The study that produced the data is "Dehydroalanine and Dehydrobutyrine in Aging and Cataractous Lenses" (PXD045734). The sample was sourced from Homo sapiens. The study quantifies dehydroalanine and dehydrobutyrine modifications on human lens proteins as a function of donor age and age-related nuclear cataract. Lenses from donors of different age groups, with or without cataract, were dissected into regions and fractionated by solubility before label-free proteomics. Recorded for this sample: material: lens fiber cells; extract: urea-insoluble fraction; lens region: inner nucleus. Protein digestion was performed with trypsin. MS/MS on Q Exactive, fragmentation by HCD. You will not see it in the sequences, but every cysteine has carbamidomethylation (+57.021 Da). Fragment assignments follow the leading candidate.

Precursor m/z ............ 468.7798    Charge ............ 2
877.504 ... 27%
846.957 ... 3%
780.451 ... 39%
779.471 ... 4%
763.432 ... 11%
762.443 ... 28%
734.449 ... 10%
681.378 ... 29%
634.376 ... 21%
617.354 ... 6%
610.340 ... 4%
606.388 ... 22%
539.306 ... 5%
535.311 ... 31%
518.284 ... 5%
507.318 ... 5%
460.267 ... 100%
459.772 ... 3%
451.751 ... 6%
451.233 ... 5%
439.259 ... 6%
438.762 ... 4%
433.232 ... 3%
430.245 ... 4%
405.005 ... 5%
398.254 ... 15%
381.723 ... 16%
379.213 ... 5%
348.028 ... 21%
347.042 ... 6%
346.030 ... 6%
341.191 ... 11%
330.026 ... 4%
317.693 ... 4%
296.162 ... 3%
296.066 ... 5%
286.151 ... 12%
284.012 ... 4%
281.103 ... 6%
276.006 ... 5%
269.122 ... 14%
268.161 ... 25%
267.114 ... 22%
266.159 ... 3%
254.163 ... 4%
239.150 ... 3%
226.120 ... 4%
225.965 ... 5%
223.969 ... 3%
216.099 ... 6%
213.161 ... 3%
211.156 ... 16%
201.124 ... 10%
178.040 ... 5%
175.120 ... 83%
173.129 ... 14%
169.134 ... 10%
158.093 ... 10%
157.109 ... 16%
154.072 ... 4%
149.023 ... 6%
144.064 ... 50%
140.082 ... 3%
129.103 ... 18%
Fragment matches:
175.120 y(1) +R
539.306 y(4) +HVQ
610.340 y(5) +A
681.378 y(6) +A
341.191 y(6)++
780.451 y(7) +V
398.254 b(4)
535.311 b(5) +H
268.161 b(5)++
634.376 b(6) +V
317.693 b(6)++
762.443 b(7) +Q
381.723 b(7)++
157.109 y(1)-H2O
158.093 y(1)-NH3
286.151 y(2)-NH3
763.432 y(7)-NH3
239.150 b(2)-NH3
518.284 b(5)-NH3
617.354 b(6)-NH3
507.318 a(5)
606.388 a(6)
734.449 a(7)
459.772 parent-H2O++
460.267 parent-NH3++
379.213 int. VAAH
Match: RVAAHVQR
Confidence in the match: secure, 99%
Modified residues: none
Formula: C39H69N17O10
Calculated mass: 935.5413 Da
Bonds covered: 7 of 7
Source protein: Filensin (BFSP1, Q12934)
Protein positions: 50-57
Taxon: Homo sapiens
Precursor neutral mass: 935.545 Da
Cleavage: one end was not made by the enzyme
Order taken from the database: none